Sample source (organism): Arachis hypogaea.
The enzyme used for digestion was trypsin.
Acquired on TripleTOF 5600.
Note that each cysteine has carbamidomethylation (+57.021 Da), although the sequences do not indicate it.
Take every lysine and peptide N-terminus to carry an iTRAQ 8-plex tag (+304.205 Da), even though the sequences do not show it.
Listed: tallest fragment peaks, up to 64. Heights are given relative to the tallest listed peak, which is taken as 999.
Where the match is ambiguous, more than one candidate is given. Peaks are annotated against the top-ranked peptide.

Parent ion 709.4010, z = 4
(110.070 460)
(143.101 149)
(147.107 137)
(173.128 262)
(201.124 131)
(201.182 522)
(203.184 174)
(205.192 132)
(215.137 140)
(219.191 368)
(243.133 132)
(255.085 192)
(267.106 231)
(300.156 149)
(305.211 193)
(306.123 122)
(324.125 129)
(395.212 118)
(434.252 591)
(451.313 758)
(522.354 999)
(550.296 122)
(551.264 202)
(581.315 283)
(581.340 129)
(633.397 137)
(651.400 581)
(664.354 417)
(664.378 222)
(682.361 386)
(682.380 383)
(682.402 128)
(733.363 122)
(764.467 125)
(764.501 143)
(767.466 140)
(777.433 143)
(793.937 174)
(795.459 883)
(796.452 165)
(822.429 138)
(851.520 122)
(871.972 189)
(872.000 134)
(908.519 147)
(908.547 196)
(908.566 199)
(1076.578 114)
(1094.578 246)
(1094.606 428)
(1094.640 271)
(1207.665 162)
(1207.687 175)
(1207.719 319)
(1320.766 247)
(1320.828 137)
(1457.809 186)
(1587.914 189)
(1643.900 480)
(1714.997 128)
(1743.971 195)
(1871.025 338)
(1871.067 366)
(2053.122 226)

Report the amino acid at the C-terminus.
Lysine (K).

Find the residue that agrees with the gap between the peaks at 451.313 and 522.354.
The peaks are 71.041 apart, matching alanine (A) with residue mass 71.037.

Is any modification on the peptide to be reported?
No, none to report.

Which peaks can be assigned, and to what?
451.313,y(1)
522.354,y(2)
651.400,y(3)
764.467,y(4)
851.520,y(5)
434.252,b(1)
581.315,b(2)
682.380,b(3)
795.459,b(4)
908.547,b(5)
1094.606,b(7)
1207.687,b(8)
1320.766,b(9)
1457.809,b(10)
793.937,b(11)²⁺
1643.900,b(12)
871.972,b(13)²⁺
1871.025,b(14)
633.397,y(3)-H2O
664.354,b(3)-H2O
777.433,b(4)-H2O
1076.578,b(7)-H2O
2053.122,b(16)-H2O
173.128,IS-CO internal
201.124,IS internal
215.137,TL internal
243.133,LE internal
267.106,HE internal
300.156,IAD internal
110.070,Imm-H
305.211,intact tag

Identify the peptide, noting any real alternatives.
1) EFTLIADLIHEGVQISLEAK	99%

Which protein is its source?
Serine hydroxymethyltransferase (Ahy_B04g072808, A0A444ZP19), residues 465 to 484; the same sequence is also encoded elsewhere (other genes: 2).

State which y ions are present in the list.
y1, y2, y3, y4 and y5.